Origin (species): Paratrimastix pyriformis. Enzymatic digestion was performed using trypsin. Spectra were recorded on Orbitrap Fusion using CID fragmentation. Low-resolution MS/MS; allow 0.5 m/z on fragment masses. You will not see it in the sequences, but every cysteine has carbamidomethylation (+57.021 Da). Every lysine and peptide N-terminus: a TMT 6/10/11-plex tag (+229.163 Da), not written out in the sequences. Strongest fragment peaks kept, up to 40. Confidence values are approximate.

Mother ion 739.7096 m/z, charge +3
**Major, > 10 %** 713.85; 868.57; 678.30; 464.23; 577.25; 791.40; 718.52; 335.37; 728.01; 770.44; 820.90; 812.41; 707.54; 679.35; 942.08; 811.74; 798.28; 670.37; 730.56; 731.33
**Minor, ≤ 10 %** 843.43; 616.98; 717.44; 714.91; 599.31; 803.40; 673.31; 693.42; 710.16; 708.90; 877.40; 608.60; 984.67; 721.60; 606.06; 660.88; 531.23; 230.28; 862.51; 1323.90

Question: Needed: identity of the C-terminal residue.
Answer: Arginine (R).

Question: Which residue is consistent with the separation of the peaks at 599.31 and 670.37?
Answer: The peaks are 71.06 apart, matching alanine (A) with residue mass 71.04.

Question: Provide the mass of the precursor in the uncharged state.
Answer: First m/z − 1.00728, then × 3: 2216.107 Da.

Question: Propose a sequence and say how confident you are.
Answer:
1. AGQLAQGEEQNALTLECR - secure

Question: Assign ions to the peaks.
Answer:
464.23	y3
577.25	y4
599.31	b4
670.37	b5
678.30	y5
679.35	y5 isotope
710.16	y12^2
713.85	b12^2
770.44	b13^2 or a6
791.40	y6
812.41	b14-18^2 or b14-17^2
820.90	b14^2
862.51	y7
868.57	b15-18^2
877.40	b15^2
942.08	b16^2
984.67	b8